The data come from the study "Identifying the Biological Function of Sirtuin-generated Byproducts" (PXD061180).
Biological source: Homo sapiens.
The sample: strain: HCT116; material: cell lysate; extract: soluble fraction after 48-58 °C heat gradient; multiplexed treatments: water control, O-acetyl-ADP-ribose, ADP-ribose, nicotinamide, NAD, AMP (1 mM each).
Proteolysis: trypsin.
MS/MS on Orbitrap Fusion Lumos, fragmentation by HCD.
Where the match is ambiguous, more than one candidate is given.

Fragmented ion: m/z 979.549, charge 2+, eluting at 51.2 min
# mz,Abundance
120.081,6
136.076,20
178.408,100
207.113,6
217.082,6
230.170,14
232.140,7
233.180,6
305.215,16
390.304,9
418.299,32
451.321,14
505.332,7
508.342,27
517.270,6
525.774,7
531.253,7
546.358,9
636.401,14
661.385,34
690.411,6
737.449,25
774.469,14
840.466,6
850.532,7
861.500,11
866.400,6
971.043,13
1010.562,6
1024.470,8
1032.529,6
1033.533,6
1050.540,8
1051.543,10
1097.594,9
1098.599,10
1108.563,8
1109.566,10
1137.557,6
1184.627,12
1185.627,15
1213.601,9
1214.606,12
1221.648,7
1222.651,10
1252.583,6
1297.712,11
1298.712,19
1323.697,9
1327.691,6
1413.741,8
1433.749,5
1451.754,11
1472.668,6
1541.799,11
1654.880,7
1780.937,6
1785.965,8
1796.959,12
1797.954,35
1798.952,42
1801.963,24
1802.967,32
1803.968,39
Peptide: (+304.21)-LQDLSSC(+57.02)ITQGK(+304.21)
Probability correct: 99%
Formula: C71[13C]14H146N18[15N]4O27S
Calculated mass: 1957.0800 Da
Matched intensity: 36%
Protein match: Protein PML (PML, P29590)
Taxon: Homo sapiens
Neutral mass: 1957.083 Da
Peak identities:
305.215: cleaved tag
390.304: a1
418.299: b1
451.321: y1
508.342: y2
546.358: b2
636.401: y3
661.385: b3
737.449: y4
774.469: b4
850.532: y5
861.500: b5
971.043: precursor-NH3 2+
1010.562: y6
1097.594: y7
1098.599: y7 iso1
1108.563: b7
1109.566: b7 iso1
1184.627: y8
1185.627: y8 iso1
1221.648: b8
1222.651: b8 iso1
1297.712: y9